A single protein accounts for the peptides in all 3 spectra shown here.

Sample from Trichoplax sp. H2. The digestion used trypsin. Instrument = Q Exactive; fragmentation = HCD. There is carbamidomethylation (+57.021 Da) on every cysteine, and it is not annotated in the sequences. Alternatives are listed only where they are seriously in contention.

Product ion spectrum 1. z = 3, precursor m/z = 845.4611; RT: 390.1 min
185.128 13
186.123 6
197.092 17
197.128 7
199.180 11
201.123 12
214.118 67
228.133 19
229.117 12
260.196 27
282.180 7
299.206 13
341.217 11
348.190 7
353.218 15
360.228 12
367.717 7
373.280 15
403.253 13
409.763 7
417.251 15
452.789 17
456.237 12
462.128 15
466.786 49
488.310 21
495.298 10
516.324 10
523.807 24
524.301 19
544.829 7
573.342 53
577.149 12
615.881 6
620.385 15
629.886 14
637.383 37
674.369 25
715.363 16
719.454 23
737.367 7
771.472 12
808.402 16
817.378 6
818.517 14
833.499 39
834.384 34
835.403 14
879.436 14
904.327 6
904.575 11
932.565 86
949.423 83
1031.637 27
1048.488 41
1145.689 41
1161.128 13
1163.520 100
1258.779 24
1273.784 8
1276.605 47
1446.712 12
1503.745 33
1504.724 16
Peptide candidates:
1. VNPGRLPVVVGGLLDVDCGEDIIK	0.99
Annotation: 260.196: y2, 373.280: y3, 488.310: y4, 674.369: y6, 949.423: y8, 1048.488: y9, 1163.520: y10, 1276.605: y11, 1446.712: y13, 1503.745: y14, 1161.128: y22 2+, 214.118: b2, 524.301: b5, 637.383: b6, 367.717: b7 2+, 833.499: b8, 417.251: b8 2+, 932.565: b9, 466.786: b9 2+, 1031.637: b10, 516.324: b10 2+, 544.829: b11 2+, 1145.689: b12, 573.342: b12 2+, 1258.779: b13, 629.886: b13 2+, 817.378: y7-NH3, 197.092: b2-NH3, 186.123: a2, 904.575: a9, 197.128: internal PV, 201.123: internal LD-CO, 228.133: internal GGL, 229.117: internal LD, 341.217: internal GGLL, 462.128: internal DCGE, 620.385: internal PGRLPV

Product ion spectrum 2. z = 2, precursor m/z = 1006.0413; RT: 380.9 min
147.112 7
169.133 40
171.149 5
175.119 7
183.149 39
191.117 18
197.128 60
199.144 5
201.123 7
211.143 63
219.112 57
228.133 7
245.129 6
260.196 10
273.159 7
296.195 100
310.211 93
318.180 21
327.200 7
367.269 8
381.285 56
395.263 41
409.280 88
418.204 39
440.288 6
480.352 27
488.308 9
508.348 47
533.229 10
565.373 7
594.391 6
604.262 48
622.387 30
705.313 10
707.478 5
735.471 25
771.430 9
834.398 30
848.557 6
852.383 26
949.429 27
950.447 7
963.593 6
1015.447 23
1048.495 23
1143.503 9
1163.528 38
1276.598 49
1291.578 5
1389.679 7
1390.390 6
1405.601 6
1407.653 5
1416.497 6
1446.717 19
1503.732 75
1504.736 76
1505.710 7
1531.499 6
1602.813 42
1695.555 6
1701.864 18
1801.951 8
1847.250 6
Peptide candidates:
1. LPVVVGGLLDVDCGEDIIK	0.99
Annotation: 147.112: y1, 260.196: y2, 488.308: y4, 834.398: y7, 949.429: y8, 1048.495: y9, 1163.528: y10, 1276.598: y11, 1389.679: y12, 1446.717: y13, 1503.732: y14, 1602.813: y15, 1701.864: y16, 211.143: b2, 310.211: b3, 409.280: b4, 508.348: b5, 565.373: b6, 622.387: b7, 735.471: b8, 848.557: b9, 963.593: b10, 183.149: a2, 381.285: a4, 480.352: a5, 707.478: a8, 169.133: internal PV-CO, 171.149: internal VV-CO, 197.128: internal PV, 199.144: internal VV, 228.133: internal GGL, 296.195: internal PVV, 327.200: internal VGGL, 395.263: internal PVVV, 1504.736: y14 M+1

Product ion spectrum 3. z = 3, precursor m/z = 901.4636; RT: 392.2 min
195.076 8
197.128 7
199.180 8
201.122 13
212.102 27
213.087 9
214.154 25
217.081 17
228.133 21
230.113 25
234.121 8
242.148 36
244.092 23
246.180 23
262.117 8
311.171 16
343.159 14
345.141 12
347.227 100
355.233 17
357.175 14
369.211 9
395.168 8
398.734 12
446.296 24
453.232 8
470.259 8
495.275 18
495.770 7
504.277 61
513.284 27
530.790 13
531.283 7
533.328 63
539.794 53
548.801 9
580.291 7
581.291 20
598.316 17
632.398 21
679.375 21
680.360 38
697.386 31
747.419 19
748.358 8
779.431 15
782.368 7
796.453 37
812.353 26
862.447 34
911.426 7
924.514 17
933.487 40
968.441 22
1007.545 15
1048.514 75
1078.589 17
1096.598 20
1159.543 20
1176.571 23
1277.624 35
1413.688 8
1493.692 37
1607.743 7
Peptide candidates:
1. QLIDQVVQTALSETQDADDVSVTVK	0.99
Annotation: 246.180: y2, 347.227: y3, 446.296: y4, 533.328: y5, 632.398: y6, 747.419: y7, 862.447: y8, 933.487: y9, 1048.514: y10, 1176.571: y11, 1277.624: y12, 1493.692: y14, 242.148: b2, 355.233: b3, 470.259: b4, 598.316: b5, 697.386: b6, 796.453: b7, 924.514: b8, 1096.598: b10, 1159.543: y11-NH3, 453.232: b4-NH3, 581.291: b5-NH3, 679.375: b6-H2O, 680.360: b6-NH3, 779.431: b7-NH3, 1007.545: b9-H2O, 1078.589: b10-H2O, 214.154: a2, 201.122: internal LS, 212.102: internal QT-H2O, 217.081: internal SE, 228.133: internal QV, 230.113: internal QT, 244.092: internal DQ, 343.159: internal DQV, 345.141: internal TQD, 357.175: internal IDQ

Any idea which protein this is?
Clathrin heavy chain (TRIADDRAFT_51044, B3SAN9, Trichoplax adhaerens).